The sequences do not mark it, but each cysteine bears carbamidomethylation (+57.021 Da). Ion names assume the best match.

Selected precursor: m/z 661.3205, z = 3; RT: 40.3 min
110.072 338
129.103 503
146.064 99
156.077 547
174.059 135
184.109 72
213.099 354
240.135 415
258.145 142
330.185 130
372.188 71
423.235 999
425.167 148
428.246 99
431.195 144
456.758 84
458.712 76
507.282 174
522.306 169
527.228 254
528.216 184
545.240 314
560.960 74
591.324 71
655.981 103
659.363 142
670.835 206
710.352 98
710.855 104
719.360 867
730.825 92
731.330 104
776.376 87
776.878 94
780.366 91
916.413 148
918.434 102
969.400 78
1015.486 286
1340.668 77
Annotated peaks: 156.08 is y1 +H; 213.10 is y2 +G; 423.24 is y4 +PL; 522.31 is y5 +V; 659.36 is y6 +H; 330.19 is y6++; 428.25 is y8++ +PV; 456.76 is y9++ +G; 507.28 is y10++ +T; 1340.67 is y13 +PDD; 670.84 is y13++; 719.36 is y14++ +P; 776.38 is y15++ +N; 174.06 is b1 +[+42.0106]-M; 431.20 is b3 +EK; 545.24 is b4 +N; 969.40 is b8; 730.83 is b13++; 780.37 is b14++ +V; 710.35 is y14-H2O++; 527.23 is b4-H2O; 528.22 is b4-NH3; 146.06 is a1; 240.14 is int EK-H2O; 258.15 is int EK; 372.19 is int EKN; 425.17 is int PPDD; 110.07 is H immonium; 710.86 is y14-H2O++ isotope; 731.33 is b13++ isotope; 776.88 is y15++ isotope
Sequences that fit:
- [+42.0106]-MEKNPPDDTGPVHVPLGH [99%]
Elemental formula: C86H132N24O28S
Mass error: +1.7 ppm
Backbone bonds with an ion: 12 of 17
Protein match: Fanconi anemia core complex-associated protein 24 (FAAP24, Q9BTP7)
Residues: 1-18
Protein's organism: Homo sapiens
Neutral mass: 1980.940 Da
Order not shown by the fragments: E2-K3, P6-D8, P11-V12, P15-L16

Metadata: Organism of origin: Homo sapiens. Ions fragmented via HCD.